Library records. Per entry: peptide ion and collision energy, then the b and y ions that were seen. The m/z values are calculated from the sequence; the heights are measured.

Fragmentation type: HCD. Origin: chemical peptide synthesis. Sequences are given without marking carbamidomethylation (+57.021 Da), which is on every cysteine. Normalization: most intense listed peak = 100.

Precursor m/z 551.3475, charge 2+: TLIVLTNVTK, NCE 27
m/z 147.113 (3) (y1)
m/z 215.139 (100) (b2)
m/z 248.160 (4) (y2)
m/z 328.223 (33) (b3)
m/z 347.229 (2) (y3)
m/z 427.292 (10) (b4)
m/z 444.282 (9) (y8++)
m/z 461.272 (6) (y4)
m/z 540.376 (2) (b5)
m/z 562.320 (23) (y5)
m/z 675.404 (60) (y6)
m/z 774.472 (81) (y7)
m/z 887.556 (76) (y8)

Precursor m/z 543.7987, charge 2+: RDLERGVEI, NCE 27
m/z 132.102 (12) (y1)
m/z 261.145 (6) (y2)
m/z 272.135 (23) (b2)
m/z 335.685 (26) (b5++)
m/z 364.196 (9) (b6++)
m/z 413.730 (10) (b7++)
m/z 478.251 (100) (b8++)
m/z 514.262 (30) (b4)
m/z 573.336 (22) (y5)
m/z 815.462 (34) (y7)
m/z 930.489 (19) (y8)

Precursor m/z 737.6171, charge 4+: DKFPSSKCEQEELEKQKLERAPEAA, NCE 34
m/z 161.092 (12) (y2)
m/z 244.129 (100) (b2)
m/z 387.187 (16) (y4)
m/z 391.198 (92) (b3)
m/z 458.225 (5) (y5)
m/z 488.250 (2) (b4)
m/z 492.777 (4) (y9++)
m/z 556.807 (3) (y10++)
m/z 614.326 (15) (y6)
m/z 620.854 (14) (y11++)
m/z 662.314 (1) (b6)
m/z 666.676 (5) (y17+++)
m/z 685.375 (7) (y12++)
m/z 741.917 (7) (y13++)
m/z 743.368 (19) (y7)
m/z 762.718 (3) (y19+++)
m/z 790.409 (2) (b7)
m/z 791.729 (8) (y20+++)
m/z 806.439 (8) (y14++)
m/z 820.739 (9) (y21+++)
m/z 853.090 (45) (y22+++)
m/z 854.427 (11) (b21+++)
m/z 856.452 (63) (y8)
m/z 870.960 (5) (y15++)
m/z 902.113 (9) (y23+++)
m/z 934.989 (4) (y16++)
m/z 984.547 (24) (y9)
m/z 999.511 (18) (y17++)
m/z 1079.526 (18) (y18++)
m/z 1112.606 (12) (y10)
m/z 1143.573 (4) (y19++)
m/z 1187.089 (4) (y20++)
m/z 1230.605 (5) (y21++)
m/z 1240.701 (3) (y11)

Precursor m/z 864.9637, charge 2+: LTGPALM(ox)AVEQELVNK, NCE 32
m/z 147.113 (20) (y1)
m/z 215.139 (12) (b2)
m/z 261.156 (100) (y2)
m/z 272.160 (5) (b3)
m/z 360.224 (42) (y3)
m/z 369.213 (2) (b4)
m/z 440.250 (26) (b5)
m/z 473.308 (33) (y4)
m/z 553.334 (12) (b6)
m/z 588.800 (2) (y10++)
m/z 602.351 (17) (y5)
m/z 645.342 (5) (y11++)
m/z 700.370 (6) (b7)
m/z 729.387 (37) (y13++)
m/z 730.409 (31) (y6)
m/z 757.898 (17) (y14++)
m/z 771.407 (4) (b8)
m/z 808.422 (5) (y15++)
m/z 859.452 (48) (y7)
m/z 870.475 (7) (b9)
m/z 958.520 (35) (y8)
m/z 999.518 (3) (b10)
m/z 1029.557 (63) (y9)
m/z 1127.577 (3) (b11)
m/z 1176.593 (52) (y10)
m/z 1256.619 (7) (b12)
m/z 1289.677 (16) (y11)
m/z 1360.714 (8) (y12)
m/z 1369.703 (2) (b13)
m/z 1457.767 (2) (y13)
m/z 1514.788 (4) (y14)

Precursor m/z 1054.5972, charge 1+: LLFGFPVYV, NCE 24
m/z 281.150 (13) (y2)
m/z 431.265 (8) (b4)
m/z 477.271 (100) (y4)
m/z 578.334 (19) (b5)
m/z 624.339 (5) (y5)
m/z 681.361 (6) (y6)
m/z 774.455 (21) (b7)
m/z 828.429 (7) (y7)
m/z 937.518 (19) (b8)

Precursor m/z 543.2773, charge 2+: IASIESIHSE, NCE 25
m/z 148.060 (1) (y1)
m/z 185.128 (52) (b2)
m/z 235.092 (3) (y2)
m/z 272.160 (14) (b3)
m/z 372.151 (13) (y3)
m/z 385.245 (2) (b4)
m/z 407.701 (2) (y7++)
m/z 451.217 (8) (y8++)
m/z 485.235 (3) (y4)
m/z 486.735 (3) (y9++)
m/z 514.287 (2) (b5)
m/z 572.267 (17) (y5)
m/z 701.310 (48) (y6)
m/z 814.394 (16) (y7)
m/z 851.462 (1) (b8)
m/z 901.426 (100) (y8)
m/z 972.463 (33) (y9)

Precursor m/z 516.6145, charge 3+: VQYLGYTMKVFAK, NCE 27
m/z 147.113 (5) (y1)
m/z 218.150 (3) (y2)
m/z 228.134 (32) (b2)
m/z 365.218 (4) (y3)
m/z 391.198 (4) (b3)
m/z 412.739 (3) (y7++)
m/z 464.287 (3) (y4)
m/z 494.270 (3) (y8++)
m/z 522.781 (26) (y9++)
m/z 579.323 (25) (y10++)
m/z 592.382 (3) (y5)
m/z 660.855 (100) (y11++)
m/z 723.422 (4) (y6)
m/z 724.884 (18) (y12++)
m/z 824.470 (11) (y7)
m/z 987.533 (3) (y8)
m/z 1044.555 (20) (y9)
m/z 1157.639 (3) (y10)

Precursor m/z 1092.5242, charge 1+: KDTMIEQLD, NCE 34
m/z 134.045 (7) (y1)
m/z 244.129 (100) (b2)
m/z 247.129 (8) (y2)
m/z 345.177 (28) (b3)
m/z 476.217 (56) (b4)
m/z 504.230 (4) (y4)
m/z 589.301 (91) (b5)
m/z 718.344 (57) (b6)
m/z 846.403 (58) (b7)
m/z 959.487 (31) (b8)